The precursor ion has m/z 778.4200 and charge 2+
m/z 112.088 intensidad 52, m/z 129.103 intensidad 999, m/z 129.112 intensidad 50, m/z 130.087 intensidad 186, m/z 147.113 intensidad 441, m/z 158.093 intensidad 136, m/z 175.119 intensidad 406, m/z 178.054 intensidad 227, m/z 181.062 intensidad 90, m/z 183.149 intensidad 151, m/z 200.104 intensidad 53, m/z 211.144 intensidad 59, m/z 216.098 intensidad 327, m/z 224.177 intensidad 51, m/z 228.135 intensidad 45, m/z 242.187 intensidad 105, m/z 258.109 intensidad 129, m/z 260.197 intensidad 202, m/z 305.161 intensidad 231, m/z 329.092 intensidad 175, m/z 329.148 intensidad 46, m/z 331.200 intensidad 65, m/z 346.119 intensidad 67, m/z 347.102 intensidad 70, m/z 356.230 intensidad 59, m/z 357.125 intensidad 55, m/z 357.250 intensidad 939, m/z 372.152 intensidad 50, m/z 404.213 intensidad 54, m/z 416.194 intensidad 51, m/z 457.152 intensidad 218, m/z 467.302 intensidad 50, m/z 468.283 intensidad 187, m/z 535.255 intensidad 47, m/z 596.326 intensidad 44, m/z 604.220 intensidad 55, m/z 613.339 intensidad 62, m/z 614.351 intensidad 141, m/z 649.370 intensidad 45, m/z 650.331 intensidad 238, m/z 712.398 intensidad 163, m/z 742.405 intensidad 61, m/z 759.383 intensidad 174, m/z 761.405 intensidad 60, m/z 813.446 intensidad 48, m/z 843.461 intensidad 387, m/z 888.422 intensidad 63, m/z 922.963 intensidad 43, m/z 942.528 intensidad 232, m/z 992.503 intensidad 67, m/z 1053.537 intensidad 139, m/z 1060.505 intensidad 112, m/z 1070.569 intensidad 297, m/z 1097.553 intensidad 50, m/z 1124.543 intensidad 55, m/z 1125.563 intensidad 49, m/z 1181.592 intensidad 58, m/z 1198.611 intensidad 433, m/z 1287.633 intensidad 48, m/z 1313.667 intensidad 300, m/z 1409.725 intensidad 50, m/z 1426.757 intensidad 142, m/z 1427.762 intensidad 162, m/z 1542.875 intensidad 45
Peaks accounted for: 147.113 = y1; 260.197 = y2; 357.250 = y3; 614.351 = y5; 742.405 = y6; 843.461 = y7; 942.528 = y8; 1313.667 = y11; 1426.757 = y12; 242.187 = b2; 356.230 = b3; 613.339 = b5; 712.398 = b6; 813.446 = b7; 1198.611 = b10; 129.103 = y1-H2O; 130.087 = y1-NH3; 467.302 = y4-H2O; 468.283 = y4-NH3; 1409.725 = y12-NH3; 224.177 = b2-H2O; 1053.537 = b9-NH3; 1181.592 = b10-NH3; 183.149 = internal-PL-CO; 211.144 = internal-PL; 228.135 = internal-LN; 258.109 = internal-EQ; 372.152 = internal-NEQ; 1427.762 = y12 iso1
Best candidate: KLNEQVTQEQPLK at M+1 - 90%
Chemical formula: C67H115N19O23 | Bonds covered: 10 of 12 | Source protein: Protein RRP5 homolog (PDCD11, Q14690) | Taxon: Homo sapiens | Observed mass: 1554.825 Da (M+1 peak) | Order not fixed by the main ion series: E4-Q5, E9-Q10

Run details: Sample source (organism): Homo sapiens. The sample: strain: HEK293T; material: cells; method: Q Exactive, data-dependent MS/MS. Protein cleavage by trypsin. Fragmentation | HCD.